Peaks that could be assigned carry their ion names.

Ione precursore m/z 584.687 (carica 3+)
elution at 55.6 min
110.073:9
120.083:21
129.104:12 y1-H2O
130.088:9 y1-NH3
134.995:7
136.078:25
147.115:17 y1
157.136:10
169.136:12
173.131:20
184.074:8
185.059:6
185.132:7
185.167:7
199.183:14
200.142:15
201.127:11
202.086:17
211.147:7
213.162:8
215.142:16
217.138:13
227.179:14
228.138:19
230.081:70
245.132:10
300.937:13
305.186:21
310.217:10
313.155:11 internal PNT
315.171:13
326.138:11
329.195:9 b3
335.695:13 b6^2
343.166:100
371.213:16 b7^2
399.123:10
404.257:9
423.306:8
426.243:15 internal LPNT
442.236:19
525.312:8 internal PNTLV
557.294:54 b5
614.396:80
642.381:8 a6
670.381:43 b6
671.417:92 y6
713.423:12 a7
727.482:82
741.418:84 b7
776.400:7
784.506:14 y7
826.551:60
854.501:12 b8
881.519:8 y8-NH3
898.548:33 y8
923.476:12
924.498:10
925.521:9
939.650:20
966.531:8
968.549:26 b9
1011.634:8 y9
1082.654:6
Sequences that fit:
  RTAPMLALNLPNTLVK (prob. 0.99)
PTMs: none
Calculated monoisotopic mass: 1751.0128 Da
Intensity explained: 37%
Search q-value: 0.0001
Precursor neutral mass: 1751.039 Da
Probably mixed in: NDLVLPLVTGK/2 at m/z 584.86, with b2 230.081, y3 305.186, b3 343.166, y4 404.257, b4 442.236, y6 614.396, y7 727.482, y8 826.551

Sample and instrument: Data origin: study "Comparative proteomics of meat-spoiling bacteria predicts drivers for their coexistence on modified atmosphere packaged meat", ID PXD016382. The protein sample was treated with trypsin for digestion. MS instrument: Q Exactive HF-X | fragmentation: HCD.